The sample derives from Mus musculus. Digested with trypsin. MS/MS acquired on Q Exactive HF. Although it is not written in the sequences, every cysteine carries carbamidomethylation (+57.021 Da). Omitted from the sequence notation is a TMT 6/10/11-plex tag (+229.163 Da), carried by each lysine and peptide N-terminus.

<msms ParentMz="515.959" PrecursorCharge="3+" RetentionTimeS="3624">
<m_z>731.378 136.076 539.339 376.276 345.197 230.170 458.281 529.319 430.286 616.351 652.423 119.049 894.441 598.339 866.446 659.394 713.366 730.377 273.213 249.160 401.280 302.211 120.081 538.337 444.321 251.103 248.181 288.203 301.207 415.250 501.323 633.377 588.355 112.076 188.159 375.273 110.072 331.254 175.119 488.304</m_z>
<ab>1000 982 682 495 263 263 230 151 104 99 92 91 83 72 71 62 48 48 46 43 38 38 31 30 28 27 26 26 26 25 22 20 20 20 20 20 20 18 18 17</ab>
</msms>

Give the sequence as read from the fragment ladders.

Taking the precursor at m/z 515.959 with its charge of 3+, we get a neutral mass of 1544.855 Da.

y series (read from the C-terminus; start 19.018, water plus a proton):
y1 376.276: +357.258 = K(+229.16)
y2 539.339: +163.063 = Y
y3 652.423: +113.084 = L/I
MH+ minus the last y ion: 893.44 = a gap, left open

From a start of one proton (1.007), the b ions read from the N-terminal end:
b1 345.197: +344.190 = D with the terminal +229.16
b2 458.281: +113.084 = L/I
b3 529.319: +71.038 = A
b4 616.351: +87.032 = S
b5 731.378: +115.027 = D
b6 894.441: +163.063 = Y
Step from the last b ion to MH+ less water: 633.41 = a gap, left open

The matched peptide reads DIASDYLYK and has a calculated mass of 1544.849 Da. The mass differences alone cannot distinguish L from I.

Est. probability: 0.99
Interpreted peaks:
| m/z | ion |
|---|---|
| 376.276 | y1 |
| 539.339 | y2 |
| 652.423 | y3 |
| 345.197 | b1 |
| 458.281 | b2 |
| 529.319 | b3 |
| 616.351 | b4 |
| 731.378 | b5 |
| 894.441 | b6 |
| 598.339 | b4-H2O |
| 713.366 | b5-H2O |
| 430.286 | a2 |
| 501.323 | a3 |
| 588.355 | a4 |
| 866.446 | a6 |
| 136.076 | imm Y |
| 230.170 | intact tag |